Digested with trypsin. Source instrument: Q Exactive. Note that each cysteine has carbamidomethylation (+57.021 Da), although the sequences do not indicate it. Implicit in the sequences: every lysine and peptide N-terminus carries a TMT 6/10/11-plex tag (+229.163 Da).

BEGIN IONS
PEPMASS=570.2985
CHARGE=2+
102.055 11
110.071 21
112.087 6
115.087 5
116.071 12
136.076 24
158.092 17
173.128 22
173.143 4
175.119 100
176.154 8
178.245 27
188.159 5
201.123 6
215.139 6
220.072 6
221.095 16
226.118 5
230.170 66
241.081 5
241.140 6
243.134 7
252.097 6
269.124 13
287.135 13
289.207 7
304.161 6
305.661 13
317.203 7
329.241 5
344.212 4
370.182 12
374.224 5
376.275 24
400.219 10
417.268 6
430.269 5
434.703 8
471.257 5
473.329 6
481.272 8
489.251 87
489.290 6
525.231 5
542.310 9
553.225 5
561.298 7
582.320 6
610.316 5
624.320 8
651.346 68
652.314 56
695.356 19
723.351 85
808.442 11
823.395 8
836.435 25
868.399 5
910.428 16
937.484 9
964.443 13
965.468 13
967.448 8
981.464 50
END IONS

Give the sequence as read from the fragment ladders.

Neutral precursor mass: 1138.582 Da, from m/z 570.2985 at charge 2+.

Reading from the C-terminal end, the y series starts at water plus a proton (19.018):
y1 175.119: +156.101 = R
y2 304.161: +129.042 = E
y ion 651.346: +347.185 = a stretch of undetermined residues
y ion 823.395: +172.049 = a gap consistent with D + G
Remaining mass between the last y ion and MH+: 316.19 = S with the terminal +229.16

b ladder, read from the N-terminal end, beginning with a proton (1.007):
b1 317.203: +316.196 = S with the terminal +229.16
b2 374.224: +57.021 = G
b3 489.251: +115.027 = D
b4 652.314: +163.063 = Y
b5 723.351: +71.037 = A
b6 836.435: +113.084 = L/I
Difference between MH+ less water and the last b ion: 285.14 = a gap consistent with E + R, or V + W

The peptide matched here is SGDYALER; its mass is calculated as 1138.582 Da. The masses do not tell L from I, so that choice is not read from the ladders.

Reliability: 0.99
Peaks accounted for:
- imm(E), 102.055
- imm(R-NH3), 112.087
- imm(Y), 136.076
- y1-NH3, 158.092
- y1, 175.119
- int(LE-CO), 215.139
- intact tag, 230.170
- int(LE), 243.134
- y2-NH3, 287.135
- a1, 289.207
- y2, 304.161
- b1, 317.203
- b2, 374.224
- y3-NH3, 400.219
- y4-NH3, 471.257
- b3, 489.251
- precursor-H2O(2+), 561.298
- a4, 624.320
- y5, 651.346
- b4, 652.314
- a5, 695.356
- b5, 723.351
- a6, 808.442
- y7, 823.395
- b6, 836.435